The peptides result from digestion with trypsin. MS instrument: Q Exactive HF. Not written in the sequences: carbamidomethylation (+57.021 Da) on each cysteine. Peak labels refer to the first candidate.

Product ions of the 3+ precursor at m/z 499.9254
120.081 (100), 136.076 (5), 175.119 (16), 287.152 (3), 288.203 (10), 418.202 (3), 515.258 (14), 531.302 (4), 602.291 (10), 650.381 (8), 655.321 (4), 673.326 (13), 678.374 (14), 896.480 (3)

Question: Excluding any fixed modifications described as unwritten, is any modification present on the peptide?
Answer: None.

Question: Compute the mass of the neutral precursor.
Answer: A neutral mass of 1496.754 Da follows from (m/z − 1.00728) × 3.

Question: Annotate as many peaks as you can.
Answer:
m/z 175.119: y1+ +R
m/z 418.202: y3+ +QD
m/z 515.258: y4+ +P
m/z 602.291: y5+ +S
m/z 673.326: y6+ +A
m/z 531.302: b4+
m/z 678.374: b5+ +F
m/z 896.480: b7+ +FA
m/z 655.321: y6-H2O+
m/z 287.152: b2-NH3+
m/z 650.381: a5+
m/z 120.081: immonium F

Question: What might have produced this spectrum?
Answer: FRLNFFASPQDR [firm]

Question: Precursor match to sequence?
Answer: Computed m/z 499.9248, giving +1.3 ppm error.